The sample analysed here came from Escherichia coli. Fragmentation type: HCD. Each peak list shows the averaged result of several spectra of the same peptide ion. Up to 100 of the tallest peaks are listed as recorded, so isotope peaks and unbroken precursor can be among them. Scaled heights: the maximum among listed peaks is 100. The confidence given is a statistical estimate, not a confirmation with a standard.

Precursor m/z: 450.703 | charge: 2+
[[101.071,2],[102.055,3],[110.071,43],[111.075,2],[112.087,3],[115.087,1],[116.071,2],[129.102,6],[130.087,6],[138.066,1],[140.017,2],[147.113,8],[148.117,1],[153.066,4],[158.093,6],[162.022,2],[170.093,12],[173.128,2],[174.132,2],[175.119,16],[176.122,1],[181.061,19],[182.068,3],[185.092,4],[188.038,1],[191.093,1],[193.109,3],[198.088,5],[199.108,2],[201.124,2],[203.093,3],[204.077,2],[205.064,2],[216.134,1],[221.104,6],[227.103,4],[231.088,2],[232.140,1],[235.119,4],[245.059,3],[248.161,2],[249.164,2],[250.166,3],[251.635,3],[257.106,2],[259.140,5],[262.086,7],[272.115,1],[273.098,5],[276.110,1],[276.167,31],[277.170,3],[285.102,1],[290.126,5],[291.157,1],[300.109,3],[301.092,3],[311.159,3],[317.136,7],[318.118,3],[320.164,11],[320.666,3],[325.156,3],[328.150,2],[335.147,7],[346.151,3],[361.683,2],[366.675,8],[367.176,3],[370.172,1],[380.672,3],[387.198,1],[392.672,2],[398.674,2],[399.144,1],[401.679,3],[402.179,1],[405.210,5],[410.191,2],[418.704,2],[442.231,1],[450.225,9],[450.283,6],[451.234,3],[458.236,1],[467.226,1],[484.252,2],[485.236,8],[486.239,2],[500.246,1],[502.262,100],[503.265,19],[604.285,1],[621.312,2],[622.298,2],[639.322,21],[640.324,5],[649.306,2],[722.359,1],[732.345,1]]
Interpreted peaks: 175.119 = y1; 276.167 = y2; 405.210 = y3; 502.262 = y4; 251.635 = y4²⁺; 639.322 = y5; 320.164 = y5²⁺; 262.086 = b2; 399.144 = b3; 158.093 = y1-NH3; 259.140 = y2-NH3; 387.198 = y3-H2O; 484.252 = y4-H2O; 485.236 = y4-NH3; 621.312 = y5-H2O; 622.298 = y5-NH3; 311.159 = y5-H2O²⁺; 722.359 = y6-CH4SO; 198.088 = b2-CH4SO; 245.059 = b2-NH3; 335.147 = b3-CH4SO; 418.704 = parent-CH4SO²⁺; 199.108 = int. PE-CO; 227.103 = int. PE; 235.119 = int. HP; 257.106 = int. M[+15.9949]H-CO; 285.102 = int. M[+15.9949]H; 328.150 = int. PET; 102.055 = Imm-E; 110.071 = Imm-H; 112.087 = Imm-R-NH3; 111.075 = Imm-H iso1; 176.122 = y1 iso1; 277.170 = y2 iso1; 320.666 = y5²⁺ iso1; 486.239 = y4-NH3 iso1; 503.265 = y4 iso1; 640.324 = y5 iso1
Best hit: NM[+15.9949]HPETR
How sure: near certain
Competing matches: -
Elemental formula: C35H57N13O13S
Calculated mass: 899.3920 Da
Bond coverage: 5 of 6
Order not shown by the fragments: N1-M2